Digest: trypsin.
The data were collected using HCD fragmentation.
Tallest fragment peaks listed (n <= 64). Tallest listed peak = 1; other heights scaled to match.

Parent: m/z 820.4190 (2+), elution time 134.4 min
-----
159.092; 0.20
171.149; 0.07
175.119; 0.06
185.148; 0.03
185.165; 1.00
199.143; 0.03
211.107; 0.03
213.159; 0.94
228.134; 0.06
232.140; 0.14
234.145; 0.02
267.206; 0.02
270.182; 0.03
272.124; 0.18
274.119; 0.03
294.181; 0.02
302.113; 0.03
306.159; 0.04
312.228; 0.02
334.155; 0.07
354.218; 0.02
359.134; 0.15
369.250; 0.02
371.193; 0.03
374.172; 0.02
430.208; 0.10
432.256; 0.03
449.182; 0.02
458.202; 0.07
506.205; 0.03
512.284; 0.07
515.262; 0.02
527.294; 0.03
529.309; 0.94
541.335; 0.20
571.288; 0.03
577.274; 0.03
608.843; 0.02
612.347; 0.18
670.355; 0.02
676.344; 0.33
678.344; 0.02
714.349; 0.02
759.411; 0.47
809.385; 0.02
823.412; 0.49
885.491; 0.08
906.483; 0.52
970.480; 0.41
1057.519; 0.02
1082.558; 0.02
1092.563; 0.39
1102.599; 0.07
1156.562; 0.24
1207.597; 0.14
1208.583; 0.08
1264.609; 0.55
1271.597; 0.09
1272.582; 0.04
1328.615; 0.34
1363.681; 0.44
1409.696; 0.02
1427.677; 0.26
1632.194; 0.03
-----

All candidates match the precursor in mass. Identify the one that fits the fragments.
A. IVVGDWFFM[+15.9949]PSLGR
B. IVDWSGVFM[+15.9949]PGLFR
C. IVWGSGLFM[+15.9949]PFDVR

Option A, IVVGDWFFM[+15.9949]PSLGR. A count of matched b and y ions gives 16 for A, 4 for B and 4 for C.

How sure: firm
Explained peaks:
- 159.092: Imm-W
- 171.149: int. VV-CO
- 175.119: y(1)
- 185.165: a(2)
- 199.143: int. VV
- 213.159: b(2)
- 232.140: y(2)
- 272.124: int. VGD
- 274.119: int. DW-CO
- 302.113: int. DW
- 306.159: int. WF-CO
- 312.228: b(3)
- 334.155: int. WF
- 359.134: int. GDW
- 369.250: b(4)
- 371.193: int. VVGD
- 432.256: y(4)
- 449.182: int. DWF
- 458.202: int. VGDW
- 506.205: int. GDWF
- 512.284: y(5)-NH3
- 529.309: y(5)
- 612.347: y(6)-CH4SO
- 670.355: b(6)
- 676.344: y(6)
- 759.411: y(7)-CH4SO
- 823.412: y(7)
- 906.483: y(8)-CH4SO
- 970.480: y(8)
- 1092.563: y(9)-CH4SO
- 1156.562: y(9)
- 1208.583: b(10)
- 1264.609: y(11)-CH4SO
- 1271.597: y(10)
- 1328.615: y(11)
- 1363.681: y(12)-CH4SO
- 1427.677: y(12)